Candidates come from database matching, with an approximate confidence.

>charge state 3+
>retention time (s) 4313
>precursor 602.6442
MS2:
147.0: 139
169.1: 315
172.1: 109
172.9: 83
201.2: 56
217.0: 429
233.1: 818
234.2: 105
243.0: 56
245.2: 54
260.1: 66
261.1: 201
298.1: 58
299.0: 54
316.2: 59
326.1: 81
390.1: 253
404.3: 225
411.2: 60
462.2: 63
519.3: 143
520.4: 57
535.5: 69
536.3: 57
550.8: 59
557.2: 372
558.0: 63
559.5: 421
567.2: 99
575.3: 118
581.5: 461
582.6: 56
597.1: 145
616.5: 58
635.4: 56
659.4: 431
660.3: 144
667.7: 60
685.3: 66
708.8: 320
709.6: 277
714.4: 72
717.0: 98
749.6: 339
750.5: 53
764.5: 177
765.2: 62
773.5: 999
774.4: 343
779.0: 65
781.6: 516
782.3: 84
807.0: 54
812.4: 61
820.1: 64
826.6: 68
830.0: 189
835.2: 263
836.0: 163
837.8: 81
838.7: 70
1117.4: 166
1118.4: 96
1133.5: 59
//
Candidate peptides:
* M(+15.99)IEVSIPVRMDDGSLK (secure, 99%)
PTMs: oxidation on M1
Molecular formula: C76H132N20O26S2
Error: +2.5 ppm
Matched intensity: 40%
Measured neutral mass: 1804.911 Da
Residues whose order the peaks leave open: S5-I6, P7-D11, G13-L15
Labelled peaks: y(1) (147.0); y(4) (404.3); y(5) (519.3); y(10)++ (559.5); y(12)++ (659.4); y(13)++ (708.8); y(14)++ (773.5); y(15)++ (830.0); b(2) (261.1); b(3) (390.1); y(14)-H2O++ (764.5); b(11)-H2O++ (635.4); a(2) (233.1); y(5) 13C (520.4)

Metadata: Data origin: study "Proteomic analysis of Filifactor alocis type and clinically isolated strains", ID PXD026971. The sample material stems from Filifactor alocis. The study compares the whole proteomes of a Filifactor alocis reference strain and nine clinical oral isolates by label-free quantification, in triplicate cultures per strain. Strains carrying the RTX toxin gene ftxA are compared with strains lacking it. Enzyme: trypsin. The spectra come from Orbitrap Fusion, and fragmentation was by HCD. The fragment scans are low resolution (about ±0.5 m/z).